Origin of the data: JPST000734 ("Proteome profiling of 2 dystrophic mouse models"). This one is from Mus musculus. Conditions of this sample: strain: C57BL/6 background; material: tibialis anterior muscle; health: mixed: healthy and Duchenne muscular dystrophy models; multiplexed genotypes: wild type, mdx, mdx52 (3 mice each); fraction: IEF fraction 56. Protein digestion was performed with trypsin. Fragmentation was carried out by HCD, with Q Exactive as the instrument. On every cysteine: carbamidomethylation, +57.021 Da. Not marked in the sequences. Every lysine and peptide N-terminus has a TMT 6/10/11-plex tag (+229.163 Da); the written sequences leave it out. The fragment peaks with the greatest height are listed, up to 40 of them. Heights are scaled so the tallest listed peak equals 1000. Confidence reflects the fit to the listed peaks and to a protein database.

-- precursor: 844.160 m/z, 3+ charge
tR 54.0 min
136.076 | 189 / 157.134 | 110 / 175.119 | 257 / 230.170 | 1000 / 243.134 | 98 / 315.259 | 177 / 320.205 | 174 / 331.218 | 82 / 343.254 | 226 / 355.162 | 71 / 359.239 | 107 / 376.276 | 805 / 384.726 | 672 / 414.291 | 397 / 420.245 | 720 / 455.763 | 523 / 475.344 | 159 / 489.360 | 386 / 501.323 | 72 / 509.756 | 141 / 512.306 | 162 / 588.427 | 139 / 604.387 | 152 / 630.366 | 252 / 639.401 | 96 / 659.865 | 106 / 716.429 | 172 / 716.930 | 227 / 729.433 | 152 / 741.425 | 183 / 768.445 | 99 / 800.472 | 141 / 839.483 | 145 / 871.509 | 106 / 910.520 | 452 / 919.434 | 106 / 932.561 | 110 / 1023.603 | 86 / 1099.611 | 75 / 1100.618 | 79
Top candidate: IASQ(deam)VAALDLGYKPGVEAIR (0.99)
Mods: deamidation on Q4 | Molecular formula: C109[13C]8H194N26[15N]2O33 | Explained intensity: 41% | Bond coverage: 11 of 19 | Source protein: NADH-ubiquinone oxidoreductase 75 kDa subunit, mitochondrial (Ndufs1, Q91VD9) | Protein positions: 519-538 | Order taken from the database: L8-D9, L10-K13, P14-E17, A18-I19
Annotation: cleaved tag = 230.170 | b2 = 414.291 | y1 = 175.119 | b4 = 630.366 | y11^2 13C = 716.930 | b1 = 343.254 | imm Y = 136.076 | y7 = 741.425 | a1 = 315.259 | y11^2 = 716.429 | b5 = 729.433 | b6 = 800.472 | y3 = 359.239 | b7 = 871.509 | b9 13C = 1100.618 | b9 = 1099.611 | b3 = 501.323